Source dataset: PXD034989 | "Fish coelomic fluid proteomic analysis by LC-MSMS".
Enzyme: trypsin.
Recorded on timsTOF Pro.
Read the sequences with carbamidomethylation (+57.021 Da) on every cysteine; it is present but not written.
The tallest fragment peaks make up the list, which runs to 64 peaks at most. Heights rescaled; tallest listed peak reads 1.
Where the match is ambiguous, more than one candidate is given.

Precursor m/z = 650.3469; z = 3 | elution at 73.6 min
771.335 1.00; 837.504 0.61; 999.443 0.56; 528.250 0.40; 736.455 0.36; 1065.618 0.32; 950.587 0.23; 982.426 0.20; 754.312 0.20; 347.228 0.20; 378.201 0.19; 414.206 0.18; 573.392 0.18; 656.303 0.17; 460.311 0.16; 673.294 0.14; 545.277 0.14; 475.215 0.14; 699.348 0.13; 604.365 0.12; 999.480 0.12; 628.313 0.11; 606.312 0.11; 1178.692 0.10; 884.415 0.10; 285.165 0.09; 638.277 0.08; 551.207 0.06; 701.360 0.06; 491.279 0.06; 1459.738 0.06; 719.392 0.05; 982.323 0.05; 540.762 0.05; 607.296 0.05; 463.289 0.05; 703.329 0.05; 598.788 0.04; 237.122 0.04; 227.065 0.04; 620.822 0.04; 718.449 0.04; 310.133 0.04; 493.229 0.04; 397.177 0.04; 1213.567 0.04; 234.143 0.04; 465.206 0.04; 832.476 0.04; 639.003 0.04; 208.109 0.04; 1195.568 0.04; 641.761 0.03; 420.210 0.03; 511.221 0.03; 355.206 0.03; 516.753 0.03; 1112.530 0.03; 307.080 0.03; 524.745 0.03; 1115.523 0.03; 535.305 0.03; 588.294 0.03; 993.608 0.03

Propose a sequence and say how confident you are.
  RQENQDIDITYLILSK	99%

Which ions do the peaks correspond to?
234.143 -> y2; 285.165 -> b2; 347.228 -> y3; 378.201 -> internal ITY; 397.177 -> b3-NH3; 414.206 -> b3; 460.311 -> y4; 493.229 -> internal DITY; 511.221 -> b4-NH3; 528.250 -> b4; 573.392 -> y5; 598.788 -> b10-NH3^2; 607.296 -> b10^2; 628.313 -> a5; 656.303 -> b5; 718.449 -> y6-H2O; 736.455 -> y6; 754.312 -> b6-NH3; 771.335 -> b6; 837.504 -> y7; 884.415 -> b7; 950.587 -> y8; 982.426 -> b8-NH3; 999.443 -> b8; 1065.618 -> y9; 1112.530 -> b9; 1178.692 -> y10; 1195.568 -> b10-H2O; 1213.567 -> b10

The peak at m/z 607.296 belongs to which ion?
The peak at m/z 607.296 is the ion b10^2, which here means the first 10 residues (RQENQDIDIT), charge 2+.

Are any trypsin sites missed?
1; cleavage was missed after R1.

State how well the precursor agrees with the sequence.
By calculation the m/z is 650.3495, which means an error of -3.9 ppm.